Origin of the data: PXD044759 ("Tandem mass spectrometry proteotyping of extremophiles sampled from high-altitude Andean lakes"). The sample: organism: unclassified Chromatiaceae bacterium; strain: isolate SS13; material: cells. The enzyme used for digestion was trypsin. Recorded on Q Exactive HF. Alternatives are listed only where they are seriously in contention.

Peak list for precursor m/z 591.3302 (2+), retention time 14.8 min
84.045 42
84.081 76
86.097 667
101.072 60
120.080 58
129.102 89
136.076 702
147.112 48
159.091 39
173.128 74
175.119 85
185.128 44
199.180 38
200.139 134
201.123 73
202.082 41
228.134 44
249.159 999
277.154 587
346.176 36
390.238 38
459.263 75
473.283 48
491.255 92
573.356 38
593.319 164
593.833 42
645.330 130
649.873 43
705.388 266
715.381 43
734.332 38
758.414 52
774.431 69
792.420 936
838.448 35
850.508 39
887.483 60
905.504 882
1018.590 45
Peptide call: YLLSITNTTR, probability 99%
Theoretical neutral mass: 1180.6452 Da
Backbone bonds with an ion: 6 of 9
Stretches of unproven order: I5-T6, N7-T9
Peak identities:
- 175.119: y_1
- 491.255: y_4
- 705.388: y_6
- 792.420: y_7
- 905.504: y_8
- 1018.590: y_9
- 277.154: b_2
- 390.238: b_3
- 459.263: b_4-H2O
- 249.159: a_2
- 173.128: internal LS-CO
- 201.123: internal LS
- 86.097: immonium L/I
- 136.076: immonium Y